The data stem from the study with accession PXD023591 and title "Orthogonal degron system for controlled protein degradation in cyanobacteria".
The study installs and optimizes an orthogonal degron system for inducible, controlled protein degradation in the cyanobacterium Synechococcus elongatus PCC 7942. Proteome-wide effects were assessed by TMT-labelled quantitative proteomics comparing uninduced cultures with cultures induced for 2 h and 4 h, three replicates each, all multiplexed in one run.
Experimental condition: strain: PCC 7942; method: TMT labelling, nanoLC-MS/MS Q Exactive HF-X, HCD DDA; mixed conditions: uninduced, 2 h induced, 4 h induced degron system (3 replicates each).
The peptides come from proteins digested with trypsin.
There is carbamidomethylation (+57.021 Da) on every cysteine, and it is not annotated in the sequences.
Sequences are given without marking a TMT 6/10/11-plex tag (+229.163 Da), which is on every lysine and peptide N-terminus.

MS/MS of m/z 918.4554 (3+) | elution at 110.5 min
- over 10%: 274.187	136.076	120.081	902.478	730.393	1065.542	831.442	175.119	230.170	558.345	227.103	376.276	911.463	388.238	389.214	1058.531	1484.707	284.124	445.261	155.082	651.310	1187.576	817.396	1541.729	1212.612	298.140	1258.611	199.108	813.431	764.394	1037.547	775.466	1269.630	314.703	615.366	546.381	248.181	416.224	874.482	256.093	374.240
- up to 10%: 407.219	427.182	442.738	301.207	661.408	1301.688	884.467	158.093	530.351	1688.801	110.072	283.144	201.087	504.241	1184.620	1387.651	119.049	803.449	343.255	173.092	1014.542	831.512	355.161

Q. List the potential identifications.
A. ASGIGDTAYFGPEAEFFIFDDVR
Certainty: 0.99
Not ruled out: none

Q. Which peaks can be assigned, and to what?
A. 120.08: imm. F; 136.08: imm. Y; 155.08: int(GP); 158.09: y1-NH3; 173.09: int(TA); 175.12: y1; 199.11: int(PE-CO); 201.09: int(EA); 227.10: int(PE); 230.17: whole tag; 274.19: y2; 284.12: int(GPE); 298.14: int(PEA); 301.21: b1; 355.16: int(GPEA); 388.24: b2; 389.21: y3; 427.18: int(PEAE); 445.26: b3; 504.24: y4; 530.35: a4; 558.35: b4; 615.37: b5; 651.31: y5; 730.39: b6; 764.39: y6; 803.45: a7; 813.43: b7-H2O; 831.44: b7; 874.48: a8; 884.47: b8-H2O; 902.48: b8; 911.46: y7; 1037.55: a9; 1058.53: y8; 1065.54: b9; 1184.62: a10; 1187.58: y9; 1212.61: b10; 1258.61: y10; 1269.63: b11; 1387.65: y11; 1484.71: y12; 1541.73: y13; 1688.80: y14

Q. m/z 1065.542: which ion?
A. At m/z 1065.542 the ion is b9, which denotes the first 9 residues (ASGIGDTAY), charge 1+.